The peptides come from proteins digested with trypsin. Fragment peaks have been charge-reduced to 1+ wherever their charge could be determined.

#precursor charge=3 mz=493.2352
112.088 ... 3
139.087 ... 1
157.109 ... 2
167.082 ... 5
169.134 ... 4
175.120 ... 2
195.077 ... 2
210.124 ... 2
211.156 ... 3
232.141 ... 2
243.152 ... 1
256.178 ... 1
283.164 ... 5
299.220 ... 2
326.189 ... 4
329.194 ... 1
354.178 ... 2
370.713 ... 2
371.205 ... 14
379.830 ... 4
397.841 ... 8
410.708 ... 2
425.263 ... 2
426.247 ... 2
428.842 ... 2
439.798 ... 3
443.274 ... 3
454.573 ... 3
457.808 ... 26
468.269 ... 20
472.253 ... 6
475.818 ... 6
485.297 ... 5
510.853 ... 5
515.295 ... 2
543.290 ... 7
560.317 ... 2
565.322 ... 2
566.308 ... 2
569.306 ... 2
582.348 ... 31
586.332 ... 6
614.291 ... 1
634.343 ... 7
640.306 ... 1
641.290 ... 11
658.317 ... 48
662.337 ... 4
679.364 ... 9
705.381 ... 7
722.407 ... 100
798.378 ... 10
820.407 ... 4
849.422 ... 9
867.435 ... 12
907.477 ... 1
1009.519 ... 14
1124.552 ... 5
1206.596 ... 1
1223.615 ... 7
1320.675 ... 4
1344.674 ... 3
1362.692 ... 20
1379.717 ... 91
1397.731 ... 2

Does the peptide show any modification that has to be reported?
Yes, this peptide carries phosphorylation on S8.

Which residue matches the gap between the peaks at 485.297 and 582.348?
The step is 97.051; proline (P) has residue mass 97.053 and matches it.

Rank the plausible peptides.
RVDTADAS[+79.9663]PPRGR [secure]

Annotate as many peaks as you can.
  112.088 Imm-R-17
  157.109 y1-18
  175.120 y1
  232.141 y2
  243.152 y4^2+
  256.178 b2
  283.164 y5-17^2+
  326.189 y6-98^2+
  354.178 b3-17
  371.205 b3
  468.269 y4-17
  472.253 b4
  485.297 y4
  515.295 a5
  543.290 b5
  565.322 y5-17
  582.348 y5
  640.306 b6-18
  641.290 b6-17
  658.317 b6
  722.407 y7-98
  798.378 b8-98
  1009.519 y10-98
  1124.552 y11-98
  1223.615 y12-98